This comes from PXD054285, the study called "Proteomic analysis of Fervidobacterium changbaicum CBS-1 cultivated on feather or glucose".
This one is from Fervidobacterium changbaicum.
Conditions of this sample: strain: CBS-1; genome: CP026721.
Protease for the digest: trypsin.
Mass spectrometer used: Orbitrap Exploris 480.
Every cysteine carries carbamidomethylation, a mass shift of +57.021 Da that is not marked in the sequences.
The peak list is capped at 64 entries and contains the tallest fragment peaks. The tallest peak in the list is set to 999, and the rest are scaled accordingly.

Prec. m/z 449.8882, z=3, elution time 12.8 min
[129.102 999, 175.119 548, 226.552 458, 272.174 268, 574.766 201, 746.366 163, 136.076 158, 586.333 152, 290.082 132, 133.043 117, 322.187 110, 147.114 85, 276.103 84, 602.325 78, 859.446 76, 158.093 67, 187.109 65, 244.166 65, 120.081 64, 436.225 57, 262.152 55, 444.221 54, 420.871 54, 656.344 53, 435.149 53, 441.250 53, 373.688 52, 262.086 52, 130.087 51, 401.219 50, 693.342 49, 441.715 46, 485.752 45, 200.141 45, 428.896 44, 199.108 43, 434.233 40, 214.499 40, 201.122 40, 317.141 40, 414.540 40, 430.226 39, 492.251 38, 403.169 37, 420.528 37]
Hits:
1. AKCEICGKEPR (prob. 99%)
Modifications: only the fixed ones; Monoisotopic mass: 1346.6435 Da; Matched intensity: 38%; Backbone bonds with an ion: 7 of 10; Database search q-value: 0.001; Protein match: Large ribosomal subunit protein bL28 (rpmB, A0ABX5QR52); Measured neutral mass: 1346.643 Da; Order not shown by the fragments: A1-K2, C3-E4, G7-K8
What each peak is: imm. C(cam) (133.043) | y1-NH3 (158.093) | y1 (175.119) | b2 (200.141) | y2 (272.174) | y6^2+ (373.688) | y3 (401.219) | internal-CEI (403.169) | y7^2+ (430.226) | parent-NH3^3+ (444.221) | y8-H2O^2+ (485.752) | y9^2+ (574.766) | y5 (586.333) | y6 (746.366) | y7 (859.446)